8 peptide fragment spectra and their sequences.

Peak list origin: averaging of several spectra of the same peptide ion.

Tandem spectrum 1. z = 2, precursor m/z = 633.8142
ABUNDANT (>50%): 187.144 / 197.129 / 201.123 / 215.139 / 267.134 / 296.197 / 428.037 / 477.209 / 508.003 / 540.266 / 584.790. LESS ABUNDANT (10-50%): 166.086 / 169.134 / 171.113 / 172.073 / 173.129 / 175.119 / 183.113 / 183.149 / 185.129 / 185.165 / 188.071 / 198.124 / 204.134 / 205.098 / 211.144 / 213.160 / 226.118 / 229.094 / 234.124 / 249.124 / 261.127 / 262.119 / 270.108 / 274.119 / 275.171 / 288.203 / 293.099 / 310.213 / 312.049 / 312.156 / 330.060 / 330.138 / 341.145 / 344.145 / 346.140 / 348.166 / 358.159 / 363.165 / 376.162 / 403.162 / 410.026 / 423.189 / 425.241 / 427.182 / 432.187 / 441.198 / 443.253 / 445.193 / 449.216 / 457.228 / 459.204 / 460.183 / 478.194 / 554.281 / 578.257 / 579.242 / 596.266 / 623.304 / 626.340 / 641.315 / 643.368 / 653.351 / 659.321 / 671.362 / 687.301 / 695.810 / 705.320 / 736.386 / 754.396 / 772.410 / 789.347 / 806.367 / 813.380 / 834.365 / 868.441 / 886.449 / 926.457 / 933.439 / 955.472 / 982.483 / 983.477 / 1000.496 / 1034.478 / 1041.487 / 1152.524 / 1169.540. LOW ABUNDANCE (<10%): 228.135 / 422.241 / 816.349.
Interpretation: LTVEDLTGGNFT
Chance of being right: 0.99
Alternatives: none
Peak identities: 215.139 -> b2, 267.134 -> y2, 187.144 -> a2, 296.197 -> b3-H2O, 197.129 -> b2-H2O, 477.209 -> y5-H2O, 540.266 -> b5-H2O, 229.094 -> int GGN, 478.194 -> y5-NH3, 249.124 -> y2-H2O, 653.351 -> b6-H2O, 579.242 -> y6-NH3, 376.162 -> int GGNF, 1000.496 -> b10, 344.145 -> int VED, 754.396 -> b7-H2O, 671.362 -> b6, 445.193 -> int TVED, 330.138 -> int TGGN, 772.410 -> b7, 443.253 -> b4, 459.204 -> int EDLT, 578.257 -> y6-H2O, 596.266 -> y6, 886.449 -> b9, 982.483 -> b10-H2O, 983.477 -> b10-NH3, 868.441 -> b9-H2O, 358.159 -> int EDL, 425.241 -> b4-H2O, 1034.478 -> y10-H2O, 363.165 -> y3-H2O, 806.367 -> y8-H2O, 643.368 -> a6, 457.228 -> int VEDL

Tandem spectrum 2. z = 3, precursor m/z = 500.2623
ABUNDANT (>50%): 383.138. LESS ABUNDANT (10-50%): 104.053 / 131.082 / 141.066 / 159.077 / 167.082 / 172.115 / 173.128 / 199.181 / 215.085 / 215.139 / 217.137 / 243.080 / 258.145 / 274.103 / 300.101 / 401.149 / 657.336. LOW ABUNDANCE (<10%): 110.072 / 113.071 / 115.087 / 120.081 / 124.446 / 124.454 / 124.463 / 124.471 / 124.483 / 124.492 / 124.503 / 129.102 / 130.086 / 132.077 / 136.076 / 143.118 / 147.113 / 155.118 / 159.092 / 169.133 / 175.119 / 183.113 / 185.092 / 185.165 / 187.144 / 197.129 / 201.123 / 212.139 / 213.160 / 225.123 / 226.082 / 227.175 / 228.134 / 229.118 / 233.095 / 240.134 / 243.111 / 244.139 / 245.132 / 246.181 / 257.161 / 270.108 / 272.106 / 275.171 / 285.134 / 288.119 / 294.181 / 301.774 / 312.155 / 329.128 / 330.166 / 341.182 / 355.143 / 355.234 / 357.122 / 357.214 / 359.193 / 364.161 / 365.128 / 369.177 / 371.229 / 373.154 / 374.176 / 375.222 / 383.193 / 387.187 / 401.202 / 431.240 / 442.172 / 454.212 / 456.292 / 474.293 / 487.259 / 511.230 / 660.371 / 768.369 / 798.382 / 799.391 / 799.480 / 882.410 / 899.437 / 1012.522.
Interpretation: MLELINQPEHFK
Chance of being right: 0.99
Alternatives: none
Peak identities: 217.137 -> a2, 657.336 -> y5, 104.053 -> imm M, 110.072 -> imm H, 120.081 -> imm F, 245.132 -> b2, 147.113 -> y1, 129.102 -> y1-H2O, 899.437 -> y7, 374.176 -> b3, 431.240 -> y3, 130.086 -> y1-NH3, 768.369 -> y6-NH3, 294.181 -> y2, 487.259 -> b4, 1012.522 -> y8, 882.410 -> y7-NH3

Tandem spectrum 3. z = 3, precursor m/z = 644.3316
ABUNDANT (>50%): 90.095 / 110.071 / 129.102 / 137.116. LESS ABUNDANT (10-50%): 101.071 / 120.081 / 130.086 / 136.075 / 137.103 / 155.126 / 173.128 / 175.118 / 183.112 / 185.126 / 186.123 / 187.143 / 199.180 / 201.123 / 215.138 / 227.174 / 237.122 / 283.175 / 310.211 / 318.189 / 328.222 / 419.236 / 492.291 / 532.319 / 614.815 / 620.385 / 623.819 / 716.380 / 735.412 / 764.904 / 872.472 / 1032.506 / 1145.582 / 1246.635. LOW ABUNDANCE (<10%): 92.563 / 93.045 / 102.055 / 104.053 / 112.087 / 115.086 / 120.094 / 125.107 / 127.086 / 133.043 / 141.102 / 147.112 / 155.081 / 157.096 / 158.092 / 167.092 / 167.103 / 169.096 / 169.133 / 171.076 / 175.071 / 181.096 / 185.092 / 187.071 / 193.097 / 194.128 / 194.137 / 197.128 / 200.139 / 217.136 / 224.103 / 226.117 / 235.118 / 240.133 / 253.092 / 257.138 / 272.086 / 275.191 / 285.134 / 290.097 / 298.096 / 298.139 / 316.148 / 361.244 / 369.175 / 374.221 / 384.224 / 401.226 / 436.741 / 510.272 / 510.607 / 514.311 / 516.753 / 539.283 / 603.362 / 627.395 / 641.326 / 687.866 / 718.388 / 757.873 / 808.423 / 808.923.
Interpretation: LSDSPGKTIC[+57.0215]HDKAFVR
Chance of being right: 0.99
Alternatives: none
Peak identities: 110.071 -> imm H, 620.385 -> y5, 175.118 -> y1, 283.175 -> int PGK, 120.081 -> imm F, 1032.506 -> y8, 173.128 -> a2, 764.904 -> y13^2, 1246.635 -> y10, 201.123 -> b2, 716.380 -> y12^2, 492.291 -> y4, 735.412 -> y6, 872.472 -> y7, 1145.582 -> y9, 623.819 -> y10^2, 183.112 -> b2-H2O, 614.815 -> y10-H2O^2, 298.139 -> b3-H2O, 687.866 -> y11^2, 808.423 -> y14^2, 718.388 -> y6-NH3, 290.097 -> int SDS, 112.087 -> imm R-NH3, 272.086 -> int SDS-H2O, 133.043 -> imm C(cam), 384.224 -> int PGKT, 603.362 -> y5-NH3, 436.741 -> y7^2, 516.753 -> y8^2, 158.092 -> y1-NH3, 539.283 -> y14^3, 316.148 -> b3

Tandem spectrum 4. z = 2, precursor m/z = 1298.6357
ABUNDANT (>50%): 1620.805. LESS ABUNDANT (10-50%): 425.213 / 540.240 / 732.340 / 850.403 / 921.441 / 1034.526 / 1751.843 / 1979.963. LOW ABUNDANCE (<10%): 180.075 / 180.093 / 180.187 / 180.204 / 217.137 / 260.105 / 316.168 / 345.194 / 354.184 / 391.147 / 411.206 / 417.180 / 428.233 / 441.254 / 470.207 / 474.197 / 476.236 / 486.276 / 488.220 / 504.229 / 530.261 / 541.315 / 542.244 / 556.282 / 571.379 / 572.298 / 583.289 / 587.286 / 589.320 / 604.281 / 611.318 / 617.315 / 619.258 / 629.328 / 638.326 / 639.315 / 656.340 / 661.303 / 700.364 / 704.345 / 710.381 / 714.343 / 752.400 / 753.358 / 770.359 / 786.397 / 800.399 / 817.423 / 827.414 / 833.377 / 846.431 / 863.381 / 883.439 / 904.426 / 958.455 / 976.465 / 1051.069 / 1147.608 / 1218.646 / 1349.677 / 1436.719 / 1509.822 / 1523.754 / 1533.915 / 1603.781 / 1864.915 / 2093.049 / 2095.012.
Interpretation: MLAGMIDLMPSSMALLAPNVN[+0.9840]SYR
Chance of being right: 0.98
Alternatives: none
Peak identities: 1620.805 -> y15, 850.403 -> y7, 425.213 -> y3, 921.441 -> y8, 732.340 -> b7, 1751.843 -> y16, 540.240 -> y4, 1979.963 -> y18, 1034.526 -> y9, 504.229 -> b5, 1147.608 -> y10, 1218.646 -> y11, 1864.915 -> y17, 2093.049 -> y19, 617.315 -> b6, 976.465 -> b9, 1349.677 -> y12, 476.236 -> a5, 1523.754 -> y14, 827.414 -> b8-H2O, 1603.781 -> y15-NH3, 587.286 -> int PSSMAL, 1436.719 -> y13, 217.137 -> a2, 260.105 -> int AGM, 474.197 -> int PSSMA, 417.180 -> int GMID, 316.168 -> b3, 833.377 -> y7-NH3, 958.455 -> b9-H2O, 589.320 -> a6, 753.358 -> y6, 704.345 -> a7

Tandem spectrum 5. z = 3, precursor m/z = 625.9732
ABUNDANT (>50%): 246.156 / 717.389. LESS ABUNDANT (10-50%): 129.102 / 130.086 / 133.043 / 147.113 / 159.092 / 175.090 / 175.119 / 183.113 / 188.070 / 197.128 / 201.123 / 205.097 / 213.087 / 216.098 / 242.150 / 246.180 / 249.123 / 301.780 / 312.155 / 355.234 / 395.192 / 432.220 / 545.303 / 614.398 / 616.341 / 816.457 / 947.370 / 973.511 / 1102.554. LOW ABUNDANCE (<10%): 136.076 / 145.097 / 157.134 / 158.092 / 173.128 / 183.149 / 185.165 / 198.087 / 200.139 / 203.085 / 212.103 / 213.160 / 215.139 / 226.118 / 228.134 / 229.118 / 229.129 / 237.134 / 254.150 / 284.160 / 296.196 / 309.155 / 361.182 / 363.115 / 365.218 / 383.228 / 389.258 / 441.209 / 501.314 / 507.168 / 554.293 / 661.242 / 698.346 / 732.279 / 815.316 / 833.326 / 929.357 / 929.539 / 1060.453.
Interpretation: MAC[+57.0215]SGPGATNLVTAIADAR
Chance of being right: 0.99
Alternatives: none
Peak identities: 717.389 -> y7, 246.156 -> y2, 816.457 -> y8, 545.303 -> y5, 616.341 -> y6, 175.119 -> y1, 432.220 -> y4, 201.123 -> int VT, 175.090 -> a2, 947.370 -> b10, 216.098 -> int TN, 133.043 -> imm C(cam), 183.113 -> int VT-H2O, 363.115 -> b3, 732.279 -> b8, 203.085 -> b2, 361.182 -> y3, 1060.453 -> b11, 173.128 -> int VT-CO, 185.165 -> int LV-CO, 213.160 -> int LV, 815.316 -> b9-H2O, 158.092 -> y1-NH3, 929.357 -> b10-H2O, 229.129 -> y2-NH3, 554.293 -> int PGATNL, 200.139 -> int NL-CO, 929.539 -> y9, 661.242 -> b7, 228.134 -> int NL, 441.209 -> int PGATN, 198.087 -> int TN-H2O, 212.103 -> int GPG, 226.118 -> int PGA, 833.326 -> b9, 507.168 -> b5

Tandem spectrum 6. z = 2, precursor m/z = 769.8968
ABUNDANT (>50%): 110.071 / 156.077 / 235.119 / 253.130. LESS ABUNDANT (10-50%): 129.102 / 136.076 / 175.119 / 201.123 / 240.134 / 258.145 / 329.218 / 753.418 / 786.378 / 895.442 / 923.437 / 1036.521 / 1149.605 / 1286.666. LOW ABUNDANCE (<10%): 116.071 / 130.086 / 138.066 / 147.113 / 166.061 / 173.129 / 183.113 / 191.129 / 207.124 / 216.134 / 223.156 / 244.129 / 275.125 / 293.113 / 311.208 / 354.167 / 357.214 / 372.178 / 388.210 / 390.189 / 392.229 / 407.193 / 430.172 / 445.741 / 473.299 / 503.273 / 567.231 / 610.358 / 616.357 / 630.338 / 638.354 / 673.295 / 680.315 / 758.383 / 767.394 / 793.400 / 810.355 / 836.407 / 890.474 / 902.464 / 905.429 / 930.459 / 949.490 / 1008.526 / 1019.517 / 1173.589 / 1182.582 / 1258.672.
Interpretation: LSGVYEHHILHPH
Chance of being right: 0.99
Alternatives: none
Peak identities: 253.130 -> y2, 235.119 -> y2-H2O, 156.077 -> y1, 110.071 -> imm H, 923.437 -> b8, 240.134 -> b3-H2O, 1036.521 -> b9, 1286.666 -> b11, 1149.605 -> b10, 329.218 -> a4, 895.442 -> a8, 786.378 -> b7, 136.076 -> imm Y, 753.418 -> y6, 258.145 -> b3, 201.123 -> b2, 1258.672 -> a11, 890.474 -> y7, 758.383 -> a7, 1182.582 -> y9, 390.189 -> y3, 372.178 -> y3-H2O, 275.125 -> int HH, 567.231 -> int YEHH, 616.357 -> y5, 173.129 -> a2, 503.273 -> y4, 183.113 -> b2-H2O, 1019.517 -> y8, 244.129 -> int SGV, 388.210 -> int HHI, 430.172 -> int YEH, 1008.526 -> a9, 357.214 -> b4, 293.113 -> int YE, 445.741 -> y7^2, 905.429 -> b8-H2O, 138.066 -> y1-H2O, 407.193 -> int SGVY

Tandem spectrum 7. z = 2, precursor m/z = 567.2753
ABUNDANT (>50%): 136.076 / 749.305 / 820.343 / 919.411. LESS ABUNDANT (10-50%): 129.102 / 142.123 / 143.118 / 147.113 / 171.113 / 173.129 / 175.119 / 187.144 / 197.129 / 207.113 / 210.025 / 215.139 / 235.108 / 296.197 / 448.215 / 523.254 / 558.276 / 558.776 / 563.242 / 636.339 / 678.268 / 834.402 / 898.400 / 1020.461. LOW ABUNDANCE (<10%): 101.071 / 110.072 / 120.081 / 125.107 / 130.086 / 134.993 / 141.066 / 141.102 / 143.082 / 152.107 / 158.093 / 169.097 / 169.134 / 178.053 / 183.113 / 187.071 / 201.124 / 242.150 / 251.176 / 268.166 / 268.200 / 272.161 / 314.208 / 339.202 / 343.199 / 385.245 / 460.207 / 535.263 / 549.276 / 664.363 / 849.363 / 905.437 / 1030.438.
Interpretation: LTVAADDGSER
Chance of being right: 0.99
Alternatives: none
Peak identities: 820.343 -> y8, 749.305 -> y7, 919.411 -> y9, 296.197 -> b3-H2O, 215.139 -> b2, 197.129 -> b2-H2O, 678.268 -> y6, 187.144 -> a2, 448.215 -> y4, 563.242 -> y5, 175.119 -> y1, 171.113 -> int VA, 173.129 -> int TV-CO, 1020.461 -> y10, 143.118 -> int VA-CO, 558.276 -> precursor-H2O^2, 201.124 -> int TV, 272.161 -> int TVA, 314.208 -> b3, 385.245 -> b4, 187.071 -> int AD, 242.150 -> int VAA, 460.207 -> y9^2, 343.199 -> int TVAA, 183.113 -> int TV-H2O, 158.093 -> y1-NH3, 143.082 -> int AA

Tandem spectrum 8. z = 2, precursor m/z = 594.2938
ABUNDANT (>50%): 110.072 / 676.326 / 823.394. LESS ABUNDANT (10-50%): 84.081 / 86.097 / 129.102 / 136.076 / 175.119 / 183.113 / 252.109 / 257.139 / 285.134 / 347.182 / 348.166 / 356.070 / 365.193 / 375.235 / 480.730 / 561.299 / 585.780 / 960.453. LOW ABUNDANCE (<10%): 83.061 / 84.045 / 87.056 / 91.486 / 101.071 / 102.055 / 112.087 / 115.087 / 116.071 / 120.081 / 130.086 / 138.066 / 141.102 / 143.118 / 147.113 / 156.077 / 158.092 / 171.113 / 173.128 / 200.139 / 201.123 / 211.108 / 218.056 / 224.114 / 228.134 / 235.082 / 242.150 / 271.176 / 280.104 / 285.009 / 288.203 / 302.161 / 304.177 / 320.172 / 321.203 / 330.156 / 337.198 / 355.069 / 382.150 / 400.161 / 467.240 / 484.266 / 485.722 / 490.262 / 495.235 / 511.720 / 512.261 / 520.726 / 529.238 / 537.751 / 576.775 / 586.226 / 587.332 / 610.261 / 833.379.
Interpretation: LNHFDADSLR
Chance of being right: 0.99
Alternatives: none
Peak identities: 110.072 -> imm H, 823.394 -> y7, 676.326 -> y6, 86.097 -> imm L/I, 480.730 -> y8^2, 375.235 -> y3, 175.119 -> y1, 561.299 -> y5, 365.193 -> b3, 348.166 -> b3-NH3, 960.453 -> y8, 585.780 -> precursor-NH3^2, 285.134 -> int HF, 252.109 -> int NH, 347.182 -> b3-H2O, 257.139 -> int HF-CO, 183.113 -> int SL-H2O, 120.081 -> imm F, 211.108 -> b2-NH3, 200.139 -> a2, 537.751 -> y9^2, 228.134 -> b2, 529.238 -> y9-NH3^2, 201.123 -> int SL, 158.092 -> y1-NH3, 490.262 -> y4, 288.203 -> y2, 112.087 -> imm R-NH3, 330.156 -> y6-NH3^2, 224.114 -> int NH-CO, 484.266 -> a4, 173.128 -> int SL-CO, 400.161 -> int HFD, 610.261 -> b5-NH3, 271.176 -> y2-NH3, 512.261 -> b4, 495.235 -> b4-NH3, 87.056 -> imm N, 337.198 -> a3

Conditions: Organism(s): Escherichia coli. The peptide ions were fragmented by HCD.